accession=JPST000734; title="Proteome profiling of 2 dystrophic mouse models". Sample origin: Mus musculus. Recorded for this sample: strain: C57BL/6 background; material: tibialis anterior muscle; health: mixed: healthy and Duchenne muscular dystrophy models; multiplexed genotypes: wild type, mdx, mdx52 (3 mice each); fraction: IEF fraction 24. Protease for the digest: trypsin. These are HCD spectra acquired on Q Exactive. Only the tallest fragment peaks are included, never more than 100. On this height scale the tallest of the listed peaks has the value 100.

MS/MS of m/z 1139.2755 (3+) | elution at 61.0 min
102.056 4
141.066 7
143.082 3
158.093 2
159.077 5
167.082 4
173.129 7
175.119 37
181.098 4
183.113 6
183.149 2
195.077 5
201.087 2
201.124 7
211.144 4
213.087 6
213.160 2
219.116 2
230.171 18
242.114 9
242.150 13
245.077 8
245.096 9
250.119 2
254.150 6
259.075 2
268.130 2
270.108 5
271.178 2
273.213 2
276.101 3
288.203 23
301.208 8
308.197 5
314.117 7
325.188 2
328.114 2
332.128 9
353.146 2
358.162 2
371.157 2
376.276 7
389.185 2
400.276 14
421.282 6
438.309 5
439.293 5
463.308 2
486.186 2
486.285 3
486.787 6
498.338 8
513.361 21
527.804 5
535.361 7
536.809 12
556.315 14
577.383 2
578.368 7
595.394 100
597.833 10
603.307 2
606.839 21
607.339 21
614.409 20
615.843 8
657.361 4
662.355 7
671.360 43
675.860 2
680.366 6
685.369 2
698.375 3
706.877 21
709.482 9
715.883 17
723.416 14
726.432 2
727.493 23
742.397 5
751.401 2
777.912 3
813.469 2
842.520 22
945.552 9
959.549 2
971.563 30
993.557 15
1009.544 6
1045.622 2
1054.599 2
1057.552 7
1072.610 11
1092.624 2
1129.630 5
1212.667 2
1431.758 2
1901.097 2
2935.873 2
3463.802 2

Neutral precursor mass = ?
3414.805 Da, calculated as (m/z − 1.00728) × 3.

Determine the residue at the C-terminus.
Arginine (R)

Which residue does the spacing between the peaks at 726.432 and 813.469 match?
Measured gap 87.037 versus residue mass 87.032: a match to serine (S).

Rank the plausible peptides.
{"(tmt)-AVLTIDETGTEAAAVTVLQM(ox)VPM(ox)SMPPILR": "99%"}

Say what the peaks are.
102.06 -> E immonium | 141.07 -> int TG-H2O | 143.08 -> int AA | 158.09 -> y1-NH3 | 159.08 -> int TG | 173.13 -> int VT-CO | 175.12 -> y1 | 183.11 -> int VT-H2O | 183.15 -> int PI-CO | 201.09 -> int EA | 201.12 -> int VT | 211.14 -> int PI | 213.16 -> int VL | 230.17 -> cleaved tag | 242.15 -> int LQ | 245.08 -> int DE | 245.10 -> int PM(ox) | 271.18 -> y2-NH3 | 273.21 -> a1 | 276.10 -> int QM(ox) | 288.20 -> y2 | 301.21 -> b1 | 308.20 -> int PPI | 314.12 -> int PM(ox)S-H2O | 332.13 -> int PM(ox)S | 358.16 -> int IDE | 389.19 -> int LQM(ox) | 400.28 -> b2 | 421.28 -> int PPIL | 498.34 -> y4 | 513.36 -> b3 | 578.37 -> y5-NH3 | 595.39 -> y5 | 614.41 -> b4 | 709.48 -> b5-H2O | 726.43 -> y6 | 727.49 -> b5 | 813.47 -> y7 | 842.52 -> b6 | 971.56 -> b7 | 993.56 -> y9-CH4SO | 1054.60 -> b8-H2O | 1057.55 -> y9 | 1072.61 -> b8 | 1092.62 -> y10-CH4SO | 1129.63 -> b9 | 1212.67 -> b10-H2O

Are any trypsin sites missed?
Missed cleavages: none.